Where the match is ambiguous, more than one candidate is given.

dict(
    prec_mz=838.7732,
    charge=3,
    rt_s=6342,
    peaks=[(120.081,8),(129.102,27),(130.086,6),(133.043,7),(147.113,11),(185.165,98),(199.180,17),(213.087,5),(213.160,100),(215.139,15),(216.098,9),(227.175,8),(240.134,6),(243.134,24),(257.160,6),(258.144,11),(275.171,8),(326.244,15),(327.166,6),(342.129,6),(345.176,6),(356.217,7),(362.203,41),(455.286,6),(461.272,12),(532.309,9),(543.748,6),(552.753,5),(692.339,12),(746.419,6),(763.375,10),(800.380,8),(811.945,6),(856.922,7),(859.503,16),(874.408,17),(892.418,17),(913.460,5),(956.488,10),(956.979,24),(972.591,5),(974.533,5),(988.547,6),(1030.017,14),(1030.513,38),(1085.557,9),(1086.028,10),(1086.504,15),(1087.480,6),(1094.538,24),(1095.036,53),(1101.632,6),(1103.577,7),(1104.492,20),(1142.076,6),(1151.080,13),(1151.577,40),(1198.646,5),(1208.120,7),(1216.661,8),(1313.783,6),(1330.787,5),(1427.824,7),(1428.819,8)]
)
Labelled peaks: 147.113: y1; 275.171: y2; 362.203: y3; 461.272: y4; 532.309: y5; 692.339: y6; 763.375: y7; 892.418: y8; 1104.492: y10; 552.753: y10(2+); 800.380: y14(2+); 856.922: y15(2+); 913.460: y16(2+); 956.979: y17(2+); 1030.513: y18(2+); 1095.036: y19(2+); 1151.577: y20(2+); 1208.120: y21(2+); 213.160: b2; 326.244: b3; 455.286: b4; 1313.783: b11; 811.945: b14(2+); 129.102: y1-H2O; 130.086: y1-NH3; 257.160: y2-H2O; 258.144: y2-NH3; 345.176: y3-NH3; 874.408: y8-H2O; 1087.480: y10-NH3; 543.748: y10-H2O(2+); 1086.028: y19-H2O(2+); 185.165: a2; 199.180: internal LI-CO; 213.087: internal PD; 215.139: internal IE-CO; 216.098: internal SQ; 227.175: internal LI; 243.134: internal IE; 342.129: internal PDE; 356.217: internal LIE; 120.081: imm. F; 133.043: imm. C(cam)
Best hit: VLIEFSLLRLEN[-17.0265]PDEAC[+57.0215]AVSQK - 0.90
PTMs: ammonia loss on N12 and carbamidomethylation on C17; Precursor mass error: +5.6 ppm; Share of listed intensity explained: 80%; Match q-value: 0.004; Observed mass: 2513.298 Da

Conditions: Digestion was done with trypsin. Fragmentation was carried out by HCD, with Orbitrap Exploris 480 as the instrument.